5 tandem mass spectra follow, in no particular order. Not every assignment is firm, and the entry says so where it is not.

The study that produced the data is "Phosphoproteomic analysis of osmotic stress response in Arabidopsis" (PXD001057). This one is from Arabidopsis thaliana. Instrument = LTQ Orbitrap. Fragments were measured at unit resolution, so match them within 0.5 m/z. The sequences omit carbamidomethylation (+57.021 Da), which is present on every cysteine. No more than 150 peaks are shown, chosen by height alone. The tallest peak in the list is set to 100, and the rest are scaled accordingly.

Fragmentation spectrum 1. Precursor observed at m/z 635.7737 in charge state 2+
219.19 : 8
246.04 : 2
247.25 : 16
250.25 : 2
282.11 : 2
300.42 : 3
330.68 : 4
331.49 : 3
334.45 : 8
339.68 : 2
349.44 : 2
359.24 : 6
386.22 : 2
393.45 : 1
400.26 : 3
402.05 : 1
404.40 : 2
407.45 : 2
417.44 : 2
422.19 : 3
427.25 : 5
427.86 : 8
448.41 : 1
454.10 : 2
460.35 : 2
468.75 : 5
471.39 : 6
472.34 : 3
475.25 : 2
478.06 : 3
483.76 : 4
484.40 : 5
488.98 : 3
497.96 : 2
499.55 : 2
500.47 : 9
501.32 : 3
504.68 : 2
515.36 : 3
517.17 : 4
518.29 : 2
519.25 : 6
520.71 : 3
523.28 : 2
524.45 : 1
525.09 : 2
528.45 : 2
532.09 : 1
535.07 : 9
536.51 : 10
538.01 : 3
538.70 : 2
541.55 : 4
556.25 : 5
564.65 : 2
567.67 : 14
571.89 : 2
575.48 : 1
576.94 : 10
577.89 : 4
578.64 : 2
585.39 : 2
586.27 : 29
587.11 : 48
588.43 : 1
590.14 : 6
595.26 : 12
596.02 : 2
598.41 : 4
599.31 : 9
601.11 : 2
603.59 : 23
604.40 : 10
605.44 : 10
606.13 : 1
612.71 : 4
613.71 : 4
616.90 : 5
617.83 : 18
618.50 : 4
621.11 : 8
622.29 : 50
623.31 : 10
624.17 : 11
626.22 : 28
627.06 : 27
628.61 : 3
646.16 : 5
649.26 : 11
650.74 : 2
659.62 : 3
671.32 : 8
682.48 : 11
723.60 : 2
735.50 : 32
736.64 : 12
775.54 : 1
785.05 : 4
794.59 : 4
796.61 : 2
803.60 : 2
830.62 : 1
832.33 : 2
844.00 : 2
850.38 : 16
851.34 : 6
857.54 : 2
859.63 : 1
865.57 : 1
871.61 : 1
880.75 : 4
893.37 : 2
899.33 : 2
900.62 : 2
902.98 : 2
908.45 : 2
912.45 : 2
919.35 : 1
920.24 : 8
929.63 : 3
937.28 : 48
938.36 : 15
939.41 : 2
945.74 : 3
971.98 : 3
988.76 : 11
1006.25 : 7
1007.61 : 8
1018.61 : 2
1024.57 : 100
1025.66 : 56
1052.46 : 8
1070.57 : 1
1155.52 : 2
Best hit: M(ox)VSSDLPNS(ph)PK
Match confidence: 0.99
Elemental formula: C49H84N13O22PS
Marked peaks:
- 1024.57: y9
- 1025.66: y9 isotope
- 622.29: y5
- 587.11: prec-H3PO4²⁺
- 937.28: y8
- 735.50: y6
- 247.25: b2
- 850.38: y7
- 938.36: y8 isotope
- 736.64: y6 isotope
- 649.26: b6
- 623.31: y5 isotope
- 536.51: b5
- 334.45: b3
- 219.19: a2
- 851.34: y7 isotope
- 427.25: y4-H3PO4
- 929.63: b9-H3PO4

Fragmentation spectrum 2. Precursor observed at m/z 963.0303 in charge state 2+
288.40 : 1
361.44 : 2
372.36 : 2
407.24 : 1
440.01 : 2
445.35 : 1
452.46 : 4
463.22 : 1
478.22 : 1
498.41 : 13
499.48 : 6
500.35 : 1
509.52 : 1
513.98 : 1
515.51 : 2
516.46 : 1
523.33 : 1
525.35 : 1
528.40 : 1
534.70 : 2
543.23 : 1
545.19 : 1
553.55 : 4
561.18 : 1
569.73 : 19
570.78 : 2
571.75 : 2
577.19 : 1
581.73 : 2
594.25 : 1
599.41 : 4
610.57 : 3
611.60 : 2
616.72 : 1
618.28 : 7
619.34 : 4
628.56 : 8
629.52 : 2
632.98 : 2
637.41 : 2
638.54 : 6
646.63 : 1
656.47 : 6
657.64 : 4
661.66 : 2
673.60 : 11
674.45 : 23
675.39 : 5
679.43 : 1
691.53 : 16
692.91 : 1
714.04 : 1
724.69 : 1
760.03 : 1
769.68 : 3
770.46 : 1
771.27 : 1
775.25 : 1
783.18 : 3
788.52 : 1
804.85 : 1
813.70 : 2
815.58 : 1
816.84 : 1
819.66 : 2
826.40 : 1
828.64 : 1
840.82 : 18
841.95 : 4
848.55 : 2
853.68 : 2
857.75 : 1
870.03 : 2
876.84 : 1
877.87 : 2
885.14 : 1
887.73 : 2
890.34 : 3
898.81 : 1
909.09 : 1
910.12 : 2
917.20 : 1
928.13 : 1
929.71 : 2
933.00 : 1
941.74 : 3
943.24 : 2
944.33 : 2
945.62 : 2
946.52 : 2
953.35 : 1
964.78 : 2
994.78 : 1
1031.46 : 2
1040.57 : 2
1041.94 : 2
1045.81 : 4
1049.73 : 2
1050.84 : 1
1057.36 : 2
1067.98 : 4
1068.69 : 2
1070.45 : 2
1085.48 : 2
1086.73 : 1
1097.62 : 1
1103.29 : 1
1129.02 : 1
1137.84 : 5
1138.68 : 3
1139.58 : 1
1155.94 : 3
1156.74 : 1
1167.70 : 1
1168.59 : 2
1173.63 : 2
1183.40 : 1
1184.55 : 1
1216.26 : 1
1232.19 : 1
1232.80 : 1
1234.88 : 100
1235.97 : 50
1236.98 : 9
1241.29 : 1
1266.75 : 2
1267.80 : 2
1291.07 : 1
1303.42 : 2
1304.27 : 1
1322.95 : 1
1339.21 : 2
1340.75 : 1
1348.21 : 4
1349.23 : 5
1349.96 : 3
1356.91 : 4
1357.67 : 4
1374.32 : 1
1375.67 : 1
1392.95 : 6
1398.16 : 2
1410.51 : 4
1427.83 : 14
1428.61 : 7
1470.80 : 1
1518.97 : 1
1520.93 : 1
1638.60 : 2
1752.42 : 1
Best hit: N(deam)GFSGNLPPSIASLAPILR
Match confidence: 0.95
Elemental formula: C87H141N23O26
Marked peaks:
- 1234.88: y12
- 1235.97: y12 isotope
- 674.45: b7-NH3
- 569.73: y11²⁺ or y5
- 840.82: y8
- 691.53: b7
- 1427.83: b15
- 498.41: y4
- 673.60: b7-H2O
- 618.28: y12²⁺
- 499.48: y4 isotope
- 1137.84: y11
- 675.39: b7-NH3 isotope
- 1356.91: b14
- 841.95: y8 isotope
- 769.68: y7
- 1085.48: b11

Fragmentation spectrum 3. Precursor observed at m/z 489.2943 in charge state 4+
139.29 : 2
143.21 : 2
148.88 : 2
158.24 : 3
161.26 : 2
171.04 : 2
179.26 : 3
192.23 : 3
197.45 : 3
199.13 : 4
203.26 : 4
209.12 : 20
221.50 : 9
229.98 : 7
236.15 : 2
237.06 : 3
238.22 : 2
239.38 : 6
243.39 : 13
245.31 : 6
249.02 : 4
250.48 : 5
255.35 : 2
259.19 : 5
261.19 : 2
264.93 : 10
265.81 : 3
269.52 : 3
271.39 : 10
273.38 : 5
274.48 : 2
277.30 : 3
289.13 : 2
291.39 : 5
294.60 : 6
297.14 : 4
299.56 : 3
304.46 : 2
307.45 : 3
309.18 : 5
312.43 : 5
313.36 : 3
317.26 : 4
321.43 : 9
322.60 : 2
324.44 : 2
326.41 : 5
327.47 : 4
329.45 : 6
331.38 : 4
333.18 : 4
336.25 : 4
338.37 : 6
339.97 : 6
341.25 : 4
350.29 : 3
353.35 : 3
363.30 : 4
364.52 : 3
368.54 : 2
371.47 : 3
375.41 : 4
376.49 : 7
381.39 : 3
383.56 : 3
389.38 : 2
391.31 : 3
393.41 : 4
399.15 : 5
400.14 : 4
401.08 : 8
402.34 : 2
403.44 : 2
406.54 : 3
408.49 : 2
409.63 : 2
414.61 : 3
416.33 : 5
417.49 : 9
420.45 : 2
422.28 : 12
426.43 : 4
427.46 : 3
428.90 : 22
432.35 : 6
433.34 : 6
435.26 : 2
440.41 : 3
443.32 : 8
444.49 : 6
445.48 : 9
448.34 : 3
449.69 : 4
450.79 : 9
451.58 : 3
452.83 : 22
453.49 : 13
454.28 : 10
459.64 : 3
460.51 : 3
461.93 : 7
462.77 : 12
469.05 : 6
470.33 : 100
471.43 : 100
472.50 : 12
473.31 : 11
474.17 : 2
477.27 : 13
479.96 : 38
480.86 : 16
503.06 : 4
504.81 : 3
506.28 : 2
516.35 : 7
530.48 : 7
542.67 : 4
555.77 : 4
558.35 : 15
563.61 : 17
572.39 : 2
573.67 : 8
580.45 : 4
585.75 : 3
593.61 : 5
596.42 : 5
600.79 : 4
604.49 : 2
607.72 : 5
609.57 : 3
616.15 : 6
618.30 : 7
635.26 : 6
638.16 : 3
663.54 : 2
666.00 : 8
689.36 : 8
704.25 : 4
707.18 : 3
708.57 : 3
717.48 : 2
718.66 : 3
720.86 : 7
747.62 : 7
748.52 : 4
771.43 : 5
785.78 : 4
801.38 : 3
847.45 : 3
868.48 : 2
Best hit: unassigned

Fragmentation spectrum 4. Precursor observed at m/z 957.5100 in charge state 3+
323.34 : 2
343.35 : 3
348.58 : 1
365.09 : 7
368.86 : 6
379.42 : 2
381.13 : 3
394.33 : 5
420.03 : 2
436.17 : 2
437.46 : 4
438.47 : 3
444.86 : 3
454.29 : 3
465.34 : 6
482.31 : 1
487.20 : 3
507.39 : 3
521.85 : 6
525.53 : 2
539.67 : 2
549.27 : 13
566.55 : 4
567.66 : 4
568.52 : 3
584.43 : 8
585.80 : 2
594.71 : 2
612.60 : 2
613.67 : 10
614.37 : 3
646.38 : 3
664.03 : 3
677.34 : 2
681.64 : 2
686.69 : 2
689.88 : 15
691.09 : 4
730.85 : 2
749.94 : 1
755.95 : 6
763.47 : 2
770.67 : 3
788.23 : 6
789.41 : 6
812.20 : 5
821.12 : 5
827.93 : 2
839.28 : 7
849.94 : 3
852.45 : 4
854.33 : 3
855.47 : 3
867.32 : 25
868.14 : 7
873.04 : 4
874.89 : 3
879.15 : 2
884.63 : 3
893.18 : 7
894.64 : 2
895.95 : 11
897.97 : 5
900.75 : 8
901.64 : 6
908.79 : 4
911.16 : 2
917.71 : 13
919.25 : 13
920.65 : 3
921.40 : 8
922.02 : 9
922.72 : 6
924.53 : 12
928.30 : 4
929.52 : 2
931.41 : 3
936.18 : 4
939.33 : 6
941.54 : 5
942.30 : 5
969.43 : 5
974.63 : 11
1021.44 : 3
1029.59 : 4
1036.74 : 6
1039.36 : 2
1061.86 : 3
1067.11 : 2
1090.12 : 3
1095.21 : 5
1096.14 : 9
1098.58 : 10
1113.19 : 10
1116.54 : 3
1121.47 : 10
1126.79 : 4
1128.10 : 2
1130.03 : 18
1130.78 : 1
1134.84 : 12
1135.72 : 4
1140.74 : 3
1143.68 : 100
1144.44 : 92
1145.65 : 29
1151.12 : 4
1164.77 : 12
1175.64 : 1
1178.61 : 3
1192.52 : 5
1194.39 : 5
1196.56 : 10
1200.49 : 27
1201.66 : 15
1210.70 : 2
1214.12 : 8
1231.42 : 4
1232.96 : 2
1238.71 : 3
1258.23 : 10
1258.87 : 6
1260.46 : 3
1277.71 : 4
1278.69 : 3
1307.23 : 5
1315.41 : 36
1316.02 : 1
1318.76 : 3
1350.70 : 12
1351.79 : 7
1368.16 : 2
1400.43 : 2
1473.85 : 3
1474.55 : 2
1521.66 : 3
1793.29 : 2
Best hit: GLAN(deam)DLPLELTGTPVPPSKDIEPAPEAK
Match confidence: 0.95
Elemental formula: C128H208N30O44
Marked peaks:
- 1143.68: y22²⁺
- 1315.41: y25²⁺
- 1200.49: y23²⁺
- 867.32: y17²⁺
- 1130.03: b22²⁺
- 689.88: y13²⁺
- 917.71: y18²⁺
- 549.27: y10²⁺
- 1134.84: y22-H2O²⁺
- 924.53: b9
- 1350.70: y26²⁺
- 1214.12: b24²⁺
- 1095.21: y21²⁺
- 969.43: y9
- 854.33: y8

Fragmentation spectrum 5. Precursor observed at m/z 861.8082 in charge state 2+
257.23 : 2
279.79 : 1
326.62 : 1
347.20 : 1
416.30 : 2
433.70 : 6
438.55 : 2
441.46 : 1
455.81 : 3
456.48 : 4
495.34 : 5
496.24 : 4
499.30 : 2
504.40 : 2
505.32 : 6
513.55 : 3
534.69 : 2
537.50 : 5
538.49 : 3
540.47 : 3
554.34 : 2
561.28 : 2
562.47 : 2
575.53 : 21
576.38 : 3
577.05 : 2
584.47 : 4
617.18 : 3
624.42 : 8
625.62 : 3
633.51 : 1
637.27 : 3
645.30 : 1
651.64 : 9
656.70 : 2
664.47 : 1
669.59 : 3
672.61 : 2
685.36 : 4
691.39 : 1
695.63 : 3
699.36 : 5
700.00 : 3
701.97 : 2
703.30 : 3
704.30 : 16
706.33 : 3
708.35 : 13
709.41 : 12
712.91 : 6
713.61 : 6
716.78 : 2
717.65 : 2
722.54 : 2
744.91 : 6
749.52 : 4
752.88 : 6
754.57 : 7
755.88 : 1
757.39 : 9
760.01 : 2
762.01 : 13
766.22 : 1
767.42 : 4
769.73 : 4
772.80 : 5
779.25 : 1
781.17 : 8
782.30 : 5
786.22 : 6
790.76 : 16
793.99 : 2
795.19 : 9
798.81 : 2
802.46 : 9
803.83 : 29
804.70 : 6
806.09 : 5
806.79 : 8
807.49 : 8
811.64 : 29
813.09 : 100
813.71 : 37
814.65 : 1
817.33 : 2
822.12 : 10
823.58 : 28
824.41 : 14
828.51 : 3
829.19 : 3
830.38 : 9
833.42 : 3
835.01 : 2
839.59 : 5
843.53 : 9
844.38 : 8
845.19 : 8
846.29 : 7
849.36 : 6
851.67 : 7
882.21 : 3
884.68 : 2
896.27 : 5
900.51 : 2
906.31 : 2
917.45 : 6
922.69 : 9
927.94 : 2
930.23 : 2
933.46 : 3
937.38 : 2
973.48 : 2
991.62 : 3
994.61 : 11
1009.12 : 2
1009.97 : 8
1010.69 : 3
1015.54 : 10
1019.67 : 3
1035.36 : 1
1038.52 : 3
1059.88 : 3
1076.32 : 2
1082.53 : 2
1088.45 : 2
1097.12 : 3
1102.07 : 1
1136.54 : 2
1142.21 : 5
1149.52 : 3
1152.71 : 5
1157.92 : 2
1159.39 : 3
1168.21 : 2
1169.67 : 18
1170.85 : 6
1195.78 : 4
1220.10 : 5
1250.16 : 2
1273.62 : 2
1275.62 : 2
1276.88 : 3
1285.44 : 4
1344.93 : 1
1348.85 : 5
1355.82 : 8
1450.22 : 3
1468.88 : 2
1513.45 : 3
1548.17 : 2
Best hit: SLSGECS(ph)VDGNSCDR
Match confidence: 0.45
Runners-up: SLS(ph)GECSVDGNSCDR - 0.45; S(ph)LSGECSVDGNSCDR - 0.05
Marked peaks, assuming the first:
- 813.09: prec-H3PO4²⁺
- 823.58: y7
- 1169.67: b11-NH3
- 824.41: y7 isotope
- 762.01: y13²⁺
- 708.35: y6
- 1015.54: b9
- 922.69: y8
- 802.46: b8-H3PO4
- 651.64: y5
- 917.45: b9-H3PO4
- 1170.85: b11-NH3 isotope
- 537.50: y4
- 456.48: b5-H2O
- 991.62: y9-H3PO4
- 900.51: b8
- 1273.62: b12